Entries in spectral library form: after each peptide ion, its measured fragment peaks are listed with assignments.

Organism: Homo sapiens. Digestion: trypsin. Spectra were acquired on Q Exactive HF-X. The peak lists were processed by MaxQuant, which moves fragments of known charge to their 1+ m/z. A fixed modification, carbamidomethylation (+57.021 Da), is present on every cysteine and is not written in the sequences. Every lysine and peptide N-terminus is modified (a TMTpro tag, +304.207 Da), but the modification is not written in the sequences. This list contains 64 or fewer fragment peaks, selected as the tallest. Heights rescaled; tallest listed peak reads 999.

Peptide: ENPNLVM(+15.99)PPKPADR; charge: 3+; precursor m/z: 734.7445
#1 110.072 / 63
#2 167.082 / 44
#3 175.119 / 414 y1
#4 212.103 / 260 internal NP
#5 230.170 / 153
#6 233.180 / 60
#7 305.214 / 133 tag ion
#8 323.225 / 52
#9 325.188 / 100 internal PNL
#10 388.288 / 78
#11 406.263 / 59 a1
#12 419.258 / 53
#13 434.257 / 281 b1
#14 451.321 / 86
#15 458.236 / 237 y4
#16 520.305 / 115 a2
#17 541.818 / 62
#18 548.301 / 639 b2
#19 627.417 / 84 internal PPK
#20 631.339 / 81
#21 669.362 / 56
#22 714.375 / 180
#23 731.402 / 47 a4
#24 742.370 / 97 b4-NH3
#25 759.397 / 688 b4
#26 837.480 / 60
#27 838.482 / 61
#28 844.485 / 126 a5
#29 872.480 / 380 b5
#30 877.449 / 53
#31 910.536 / 161 internal PPKPAD
#32 924.506 / 42
#33 929.523 / 56
#34 943.555 / 139 a6
#35 971.550 / 188 b6
#36 985.576 / 100
#37 987.592 / 183 y6
#38 989.047 / 235
#39 991.556 / 73
#40 992.556 / 77
#41 1011.558 / 64
#42 1054.586 / 87 b7-CH4SO
#43 1067.620 / 98 y7-NH3
#44 1084.645 / 999 y7
#45 1167.682 / 490 y8-CH4SO
#46 1231.678 / 87 y8
#47 1266.751 / 208 y9-CH4SO
#48 1330.750 / 47 y9
#49 1379.839 / 63 y10-CH4SO
#50 1429.791 / 56
#51 1434.810 / 44
#52 1590.931 / 228 y12-CH4SO
#53 1704.972 / 42 y13-CH4SO
#54 1798.925 / 42
#55 1816.948 / 174
#56 1826.981 / 89
#57 1829.983 / 43
#58 1959.055 / 50
#59 1964.080 / 83
#60 2041.082 / 101
#61 2046.094 / 90
#62 2121.198 / 61
#63 2138.224 / 331
#64 2202.226 / 74 p
Estimated probability: 99%

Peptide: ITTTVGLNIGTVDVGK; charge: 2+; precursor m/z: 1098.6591
#1 110.072 / 158
#2 120.081 / 201
#3 136.076 / 96
#4 138.055 / 416
#5 168.066 / 149
#6 175.119 / 353
#7 204.087 / 83
#8 228.134 / 81 internal LN
#9 230.170 / 720
#10 232.177 / 84
#11 233.181 / 190
#12 258.555 / 75
#13 285.155 / 74 internal GLN
#14 288.203 / 102
#15 300.437 / 115
#16 300.450 / 205
#17 305.214 / 890 tag ion
#18 323.225 / 302
#19 348.257 / 120
#20 376.253 / 94
#21 378.268 / 86
#22 388.289 / 176
#23 390.304 / 427 a1
#24 406.265 / 260
#25 418.299 / 938 b1
#26 451.320 / 999 y1
#27 508.342 / 868 y2
#28 519.346 / 385 b2
#29 576.371 / 83
#30 580.365 / 77
#31 607.411 / 720 y3
#32 620.394 / 355 b3
#33 643.397 / 114
#34 644.376 / 78
#35 645.377 / 109
#36 703.431 / 410 b4-H2O
#37 711.413 / 86
#38 721.443 / 430 b4
#39 722.439 / 612 y4
#40 782.189 / 75
#41 792.517 / 118 a5
#42 802.503 / 243 b5-H2O
#43 818.498 / 106
#44 820.513 / 296 b5
#45 821.511 / 353 y5
#46 877.532 / 479 b6
#47 922.558 / 95 y6
#48 979.578 / 517 y7
#49 990.619 / 217 b7
#50 991.619 / 244 b7 M+1
#51 1030.372 / 89
#52 1035.543 / 215
#53 1076.664 / 85 a8
#54 1092.658 / 272 y8
#55 1104.660 / 516 b8
#56 1206.701 / 287 y9
#57 1217.750 / 131 b9
#58 1297.704 / 76
#59 1376.807 / 256 y11
#60 1439.182 / 83
#61 1590.899 / 95
#62 1791.895 / 188
#63 2041.196 / 102
#64 2196.318 / 463 p
Estimated probability: 99%

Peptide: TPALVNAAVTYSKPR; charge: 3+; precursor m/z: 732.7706
#1 110.072 / 153
#2 141.102 / 129 internal PA-CO
#3 158.093 / 61 y1-NH3
#4 159.076 / 62
#5 169.097 / 450 internal PA
#6 175.119 / 128 y1
#7 183.149 / 65
#8 186.088 / 66 internal NA
#9 214.119 / 105 internal VN
#10 230.171 / 187
#11 233.180 / 67
#12 265.093 / 104
#13 272.172 / 198 y2
#14 282.182 / 366 internal PAL
#15 293.089 / 218
#16 305.214 / 233 tag ion
#17 323.225 / 311
#18 353.255 / 75
#19 362.236 / 124
#20 378.268 / 174 a1
#21 381.250 / 78 internal PALV
#22 388.289 / 134
#23 406.263 / 658 b1
#24 451.321 / 177
#25 473.178 / 83
#26 546.359 / 82 a3
#27 548.374 / 389
#28 562.317 / 71
#29 574.353 / 716 b3
#30 659.442 / 96 a4
#31 687.438 / 999 b4
#32 704.475 / 62 y3
#33 786.506 / 349 b5
#34 791.508 / 130 y4
#35 881.490 / 67
#36 900.550 / 100 b6
#37 908.481 / 69
#38 954.569 / 207 y5
#39 971.586 / 234 b7
#40 1021.566 / 90
#41 1038.592 / 75 y6-NH3
#42 1055.619 / 553 y6
#43 1105.605 / 134
#44 1154.687 / 405 y7
#45 1225.726 / 445 y8
#46 1251.656 / 73
#47 1254.683 / 72
#48 1296.762 / 258 y9
#49 1393.782 / 74 y10-NH3
#50 1410.805 / 629 y10
#51 1509.872 / 276 y11
#52 1611.885 / 63
#53 1622.961 / 100 y12
#54 1629.912 / 253
#55 1633.930 / 65
#56 1634.925 / 187
#57 1693.992 / 86 y13
#58 1791.049 / 281 y14
#59 1874.032 / 214
#60 1882.050 / 204
#61 1887.064 / 76
#62 2035.166 / 174
#63 2041.177 / 68
#64 2196.303 / 99 p
Estimated probability: 99%